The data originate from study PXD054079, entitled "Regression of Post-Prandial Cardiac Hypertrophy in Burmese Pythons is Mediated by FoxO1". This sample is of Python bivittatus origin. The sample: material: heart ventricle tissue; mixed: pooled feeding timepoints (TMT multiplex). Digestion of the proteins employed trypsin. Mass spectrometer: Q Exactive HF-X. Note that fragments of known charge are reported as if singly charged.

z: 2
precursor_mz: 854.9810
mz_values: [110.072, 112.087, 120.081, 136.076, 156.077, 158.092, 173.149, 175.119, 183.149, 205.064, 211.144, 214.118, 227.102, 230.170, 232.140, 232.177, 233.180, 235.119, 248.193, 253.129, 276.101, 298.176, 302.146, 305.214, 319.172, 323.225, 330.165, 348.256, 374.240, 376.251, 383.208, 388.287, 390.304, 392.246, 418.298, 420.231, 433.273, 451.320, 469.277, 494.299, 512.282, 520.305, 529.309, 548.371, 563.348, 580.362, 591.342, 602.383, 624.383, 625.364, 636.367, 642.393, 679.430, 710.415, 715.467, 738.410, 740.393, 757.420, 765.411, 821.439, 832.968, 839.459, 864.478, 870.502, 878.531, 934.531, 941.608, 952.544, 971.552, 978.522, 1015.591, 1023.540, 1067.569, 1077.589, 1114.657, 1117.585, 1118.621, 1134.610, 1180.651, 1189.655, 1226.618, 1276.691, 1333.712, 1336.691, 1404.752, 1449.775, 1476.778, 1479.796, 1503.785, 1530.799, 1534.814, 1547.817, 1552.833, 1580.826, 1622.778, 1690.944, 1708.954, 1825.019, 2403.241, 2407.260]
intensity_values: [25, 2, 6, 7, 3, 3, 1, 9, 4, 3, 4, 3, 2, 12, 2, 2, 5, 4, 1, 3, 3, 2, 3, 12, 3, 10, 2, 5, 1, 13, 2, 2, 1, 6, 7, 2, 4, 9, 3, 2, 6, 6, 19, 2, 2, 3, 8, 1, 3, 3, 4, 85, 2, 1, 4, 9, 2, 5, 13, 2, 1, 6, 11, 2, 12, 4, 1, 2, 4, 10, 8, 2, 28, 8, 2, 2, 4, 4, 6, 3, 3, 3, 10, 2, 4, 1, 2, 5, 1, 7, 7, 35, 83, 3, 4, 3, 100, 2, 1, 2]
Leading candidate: (tmtpro)-AGSAFTIDIPISGR
Confidence: very high, 99%
Close rivals: none close
Formula: C70[13C]7H126N18[15N]2O23
Theoretical neutral mass: 1707.9480 Da
Precursor error: -0.3 ppm
Matched intensity: 50%
Bonds covered: 12 of 13
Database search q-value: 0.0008
Protein match: Titin (TTN, A0A9F5I8Y1)
Residues: 27954-27967
Species: Python bivittatus
Precursor neutral mass: 1707.947 Da
Order not shown by the fragments: P10-I11
Assigned peaks: y1 at 175.119, y2 at 232.140, y3 at 319.172, y5 at 529.309, y6 at 642.393, y7 at 757.420, y8 at 870.502, y9 at 971.552, y10 at 1118.621, y11 at 1189.655, y12 at 1276.691, y13 at 1333.712, b1 at 376.251, b2 at 433.273, b3 at 520.305, b4 at 591.342, b5 at 738.410, b6 at 839.459, b7 at 952.544, b8 at 1067.569, b9 at 1180.651, y1-NH3 at 158.092, y3-NH3 at 302.146, y5-NH3 at 512.282, y6-H2O at 624.383, y6-NH3 at 625.364, y7-NH3 at 740.393, b7-H2O at 934.531, a1 at 348.256, a4 at 563.348, a5 at 710.415, precursor at 1708.954, internal PIS at 298.176, internal TID at 330.165, immonium R-NH3 at 112.087, immonium F at 120.081, whole tag at 305.214